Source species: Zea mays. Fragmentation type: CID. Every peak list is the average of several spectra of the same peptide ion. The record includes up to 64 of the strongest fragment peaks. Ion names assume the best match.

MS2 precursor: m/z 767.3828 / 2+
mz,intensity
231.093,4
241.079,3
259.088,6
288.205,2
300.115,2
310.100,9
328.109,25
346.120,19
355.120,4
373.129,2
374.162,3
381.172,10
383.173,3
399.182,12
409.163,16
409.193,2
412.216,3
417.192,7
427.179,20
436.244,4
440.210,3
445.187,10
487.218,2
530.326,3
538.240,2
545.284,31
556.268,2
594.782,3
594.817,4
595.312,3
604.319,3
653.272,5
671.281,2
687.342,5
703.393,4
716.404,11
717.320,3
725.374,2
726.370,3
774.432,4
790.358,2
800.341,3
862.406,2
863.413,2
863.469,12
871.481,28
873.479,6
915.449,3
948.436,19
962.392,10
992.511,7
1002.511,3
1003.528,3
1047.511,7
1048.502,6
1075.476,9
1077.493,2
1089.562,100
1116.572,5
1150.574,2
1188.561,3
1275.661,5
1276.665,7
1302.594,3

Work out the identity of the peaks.
- y4, 530.326
- y5 +W, 716.404
- y6 +F, 863.469
- y7 +E, 992.511
- y8 +P, 1089.562
- y8++, 545.284
- y9++ +V, 594.817
- y10 +S, 1275.661
- b2 +EE, 259.088
- b3 +S, 346.120
- b4 +V, 445.187
- b6 +PE, 671.281
- b2-H2O, 241.079
- b3-H2O, 328.109
- b4-H2O, 427.179
- b6-H2O, 653.272
- b7-H2O, 800.341
- a2, 231.093
- a4, 417.192
- internal PEF, 374.162
- y9++ M+1, 595.312
- y10 M+1, 1276.665

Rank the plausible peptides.
EESVPEFWELIR
Match confidence: very strong

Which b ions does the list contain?
b2, b3, b4 and b6.

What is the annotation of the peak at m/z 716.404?
m/z 716.404 is labelled y5, which refers to the last 5 residues (WELIR), charge 1+.